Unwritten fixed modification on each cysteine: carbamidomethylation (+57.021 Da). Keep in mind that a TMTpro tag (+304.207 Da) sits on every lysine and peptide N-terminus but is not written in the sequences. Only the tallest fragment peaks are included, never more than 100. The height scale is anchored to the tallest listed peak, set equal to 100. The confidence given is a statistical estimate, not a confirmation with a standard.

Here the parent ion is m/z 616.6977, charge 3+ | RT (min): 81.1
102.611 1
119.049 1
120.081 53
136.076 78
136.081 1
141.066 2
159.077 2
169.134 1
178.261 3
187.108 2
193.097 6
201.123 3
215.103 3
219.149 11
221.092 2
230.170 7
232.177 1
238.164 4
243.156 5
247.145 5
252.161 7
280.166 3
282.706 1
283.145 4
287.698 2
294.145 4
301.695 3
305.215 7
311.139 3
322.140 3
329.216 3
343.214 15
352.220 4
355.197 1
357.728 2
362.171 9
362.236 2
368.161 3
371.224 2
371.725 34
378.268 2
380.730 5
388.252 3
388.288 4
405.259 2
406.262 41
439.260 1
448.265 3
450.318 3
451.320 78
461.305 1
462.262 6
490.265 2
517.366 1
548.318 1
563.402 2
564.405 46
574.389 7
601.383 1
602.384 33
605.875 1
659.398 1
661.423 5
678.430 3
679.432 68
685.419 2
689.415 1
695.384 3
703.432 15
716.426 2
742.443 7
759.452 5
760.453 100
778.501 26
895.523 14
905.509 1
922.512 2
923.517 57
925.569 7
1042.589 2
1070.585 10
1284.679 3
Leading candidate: TPVTGYFVDLK
Conf.: high, 99%
Next best: nothing close
Modified residues: only the fixed ones; Molecular formula: C75[13C]14H140N14[15N]4O23; Precursor mass error: +1.2 ppm; Cleavages seen: 9 of 10; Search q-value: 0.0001; Neutral mass: 1847.071 Da; Order taken from the database: P2-V3
Assigned peaks:
451.320  y1
564.405  y2
282.706  y2++
679.432  y3
778.501  y4
925.569  y5
406.262  b1
602.384  b3
703.432  b4
760.453  b5
923.517  b6
1070.585  b7
1284.679  b9
661.423  y3-H2O
685.419  b4-H2O
742.443  b5-H2O
905.509  b6-H2O
378.268  a1
574.389  a3
895.523  a6
1042.589  a7
141.066  int TG-H2O
159.077  int TG
187.108  int VD-CO
193.097  int GY-CO
201.123  int VT
215.103  int VD
219.149  int FV-CO
221.092  int GY
247.145  int FV
283.145  int YF-CO
311.139  int YF
322.140  int TGY
355.197  int PVTG
362.171  int FVD
368.161  int GYF
120.081  imm F
136.076  imm Y
305.215  whole tag

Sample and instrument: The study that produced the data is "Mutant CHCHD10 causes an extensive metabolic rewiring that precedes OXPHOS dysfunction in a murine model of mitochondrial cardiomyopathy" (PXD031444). Sample from Mus musculus. Proteins were digested with trypsin. Fragmentation: HCD; instrument: Orbitrap Fusion Lumos.